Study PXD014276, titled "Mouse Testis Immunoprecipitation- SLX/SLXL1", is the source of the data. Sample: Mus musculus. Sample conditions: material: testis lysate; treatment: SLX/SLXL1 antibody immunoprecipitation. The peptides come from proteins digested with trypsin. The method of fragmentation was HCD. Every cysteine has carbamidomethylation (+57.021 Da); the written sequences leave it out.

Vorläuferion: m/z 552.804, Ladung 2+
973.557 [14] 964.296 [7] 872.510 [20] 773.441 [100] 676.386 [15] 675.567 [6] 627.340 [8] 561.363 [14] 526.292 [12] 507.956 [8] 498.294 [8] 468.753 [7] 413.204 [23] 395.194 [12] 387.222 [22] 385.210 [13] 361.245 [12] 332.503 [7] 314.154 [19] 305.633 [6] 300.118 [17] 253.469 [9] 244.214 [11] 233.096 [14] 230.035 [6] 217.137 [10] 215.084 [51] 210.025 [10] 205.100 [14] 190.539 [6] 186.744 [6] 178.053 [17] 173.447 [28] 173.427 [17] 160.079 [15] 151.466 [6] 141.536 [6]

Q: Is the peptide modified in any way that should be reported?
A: No, there is none to report.

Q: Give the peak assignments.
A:
m/z 361.245: y3 +ITK
m/z 561.363: y5 +SI
m/z 676.386: y6 +D
m/z 773.441: y7 +P
m/z 387.222: y7++
m/z 872.510: y8 +V
m/z 973.557: y9 +T
m/z 233.096: b2 +MT
m/z 215.084: b2-H2O
m/z 314.154: b3-H2O
m/z 205.100: a2
m/z 300.118: internal PDS
m/z 413.204: internal TVPD
m/z 526.292: internal PDSII
m/z 627.340: internal PDSIIT

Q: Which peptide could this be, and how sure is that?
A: MTVPDSIITK
ID confidence: near certain

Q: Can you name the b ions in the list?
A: b2.